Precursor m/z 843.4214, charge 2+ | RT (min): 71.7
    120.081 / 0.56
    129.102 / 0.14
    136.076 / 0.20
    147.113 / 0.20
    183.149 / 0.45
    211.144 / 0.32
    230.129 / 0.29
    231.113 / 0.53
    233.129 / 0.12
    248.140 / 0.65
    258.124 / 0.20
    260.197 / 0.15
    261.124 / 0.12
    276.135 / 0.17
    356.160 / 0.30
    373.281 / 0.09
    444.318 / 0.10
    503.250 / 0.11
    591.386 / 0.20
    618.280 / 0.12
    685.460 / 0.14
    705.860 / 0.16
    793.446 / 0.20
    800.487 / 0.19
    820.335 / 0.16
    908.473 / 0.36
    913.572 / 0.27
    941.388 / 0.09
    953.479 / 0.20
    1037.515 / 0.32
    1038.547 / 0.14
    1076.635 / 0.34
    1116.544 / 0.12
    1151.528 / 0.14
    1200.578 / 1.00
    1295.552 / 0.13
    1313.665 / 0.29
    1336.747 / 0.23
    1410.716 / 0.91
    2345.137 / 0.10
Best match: QFPLYEDSDFALLK - 99%
Modifications: none | Error: -3.9 ppm | Backbone bonds with an ion: 11 of 13 | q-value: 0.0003 | Order not shown by the fragments: Q1-F2, S8-D9
Peak assignments:
- y_1 +K, 147.113
- y_2 +L, 260.197
- y_3 +L, 373.281
- y_4 +A, 444.318
- y_5 +F, 591.386
- y_7 +SD, 793.446
- y_8 +D, 908.473
- y_9 +E, 1037.515
- y_10 +Y, 1200.578
- y_11 +L, 1313.665
- y_12 +P, 1410.716
- y_12++, 705.860
- b_2 +QF, 276.135
- y_1-H2O, 129.102
- b_2-H2O, 258.124
- b_3-NH3, 356.160
- b_11-H2O, 1295.552
- a_2, 248.140
- internal PL-CO, 183.149
- internal PL, 211.144
- internal PLYE, 503.250
- internal PLYED, 618.280
- immonium F, 120.081
- immonium Y, 136.076

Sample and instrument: Digestion enzyme: trypsin. The instrument in this experiment was Orbitrap Exploris 480.